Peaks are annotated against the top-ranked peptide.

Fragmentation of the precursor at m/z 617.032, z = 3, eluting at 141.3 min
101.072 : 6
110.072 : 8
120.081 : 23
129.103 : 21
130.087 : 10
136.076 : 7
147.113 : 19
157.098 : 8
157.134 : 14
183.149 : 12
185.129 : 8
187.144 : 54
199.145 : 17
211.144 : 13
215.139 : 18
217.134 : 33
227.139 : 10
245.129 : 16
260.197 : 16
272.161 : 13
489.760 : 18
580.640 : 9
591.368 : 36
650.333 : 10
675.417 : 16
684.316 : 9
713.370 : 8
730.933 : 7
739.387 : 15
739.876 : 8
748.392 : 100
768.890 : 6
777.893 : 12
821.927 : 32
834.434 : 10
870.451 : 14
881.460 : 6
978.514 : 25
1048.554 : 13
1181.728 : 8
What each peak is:
mz,ion
147.113,y1
260.197,y2
1181.728,y11
591.368,y11++
675.417,y13++
215.139,b2
272.161,b3
129.103,y1-H2O
130.087,y1-NH3
730.933,y14-H2O++
187.144,a2
Proposed sequence: TLGVEPAPDGK(+57.02)GVLVVLK (long shot, 35%)

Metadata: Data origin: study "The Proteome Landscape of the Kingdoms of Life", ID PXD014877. Sample details: organism: Gallus gallus; fraction: high-pH fraction 7. Digestion enzyme: trypsin. Instrument: Q Exactive, HCD.